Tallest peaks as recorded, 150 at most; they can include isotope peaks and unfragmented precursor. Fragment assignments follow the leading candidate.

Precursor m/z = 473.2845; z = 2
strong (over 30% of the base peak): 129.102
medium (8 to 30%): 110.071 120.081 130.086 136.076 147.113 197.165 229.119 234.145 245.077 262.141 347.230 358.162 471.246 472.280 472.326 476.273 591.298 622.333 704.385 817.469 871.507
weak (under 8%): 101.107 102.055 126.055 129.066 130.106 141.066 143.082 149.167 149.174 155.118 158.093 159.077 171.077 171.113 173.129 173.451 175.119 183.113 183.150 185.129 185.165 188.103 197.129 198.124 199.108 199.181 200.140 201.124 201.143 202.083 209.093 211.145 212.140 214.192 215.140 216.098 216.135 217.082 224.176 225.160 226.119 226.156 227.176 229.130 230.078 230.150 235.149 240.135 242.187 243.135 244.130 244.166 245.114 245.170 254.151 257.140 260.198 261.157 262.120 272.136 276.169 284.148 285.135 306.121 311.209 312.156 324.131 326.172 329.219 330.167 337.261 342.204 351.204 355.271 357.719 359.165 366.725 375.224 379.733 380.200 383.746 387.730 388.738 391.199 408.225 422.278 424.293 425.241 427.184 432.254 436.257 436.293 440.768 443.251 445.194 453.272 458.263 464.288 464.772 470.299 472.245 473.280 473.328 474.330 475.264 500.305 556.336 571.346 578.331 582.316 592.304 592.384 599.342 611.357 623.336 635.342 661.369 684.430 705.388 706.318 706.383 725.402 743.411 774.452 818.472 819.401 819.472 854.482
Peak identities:
y1 147.113
y2 234.145
y3 347.230
y4 476.273
y5 591.298
y6 704.385
y7 817.469
b2 242.187
b3 355.271
b4 470.299
b5 599.342
y1-H2O 129.102
y1-NH3 130.086
y2-H2O 216.135
y3-H2O 329.219
y4-H2O 458.263
b2-H2O 224.176
b2-NH3 225.160
b3-H2O 337.261
b4-NH3 453.272
b5-NH3 582.316
a1 101.107
a2 214.192
a5 571.346
parent-NH3²⁺ 464.772
int. EIS-H2O 312.156
int. EIS 330.167
int. LID 342.204
int. IDE 358.162
int. DEIS 445.194
int. LIDE 471.246
imm(E) 102.055
y1-H2O M+1 130.106
y2 M+1 235.149
int. IDE M+1 359.165
y5 M+1 592.304
y6 M+1 705.388
y7 M+1 818.472
y7 M+2 819.472
Proposed peptide: KLIDEISK
Assignment confidence: 0.99
Elemental formula: C42H76N10O14 | Calculated mass: 944.5542 Da | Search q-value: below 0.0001

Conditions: Source organism: Fusobacterium nucleatum subsp. nucleatum ATCC 23726. Recorded for this sample: strain: ATCC 23726; material: cells; genome: NZ_CP028109.1. The sample was digested using trypsin. Note that the data were acquired on Orbitrap Fusion with HCD fragmentation.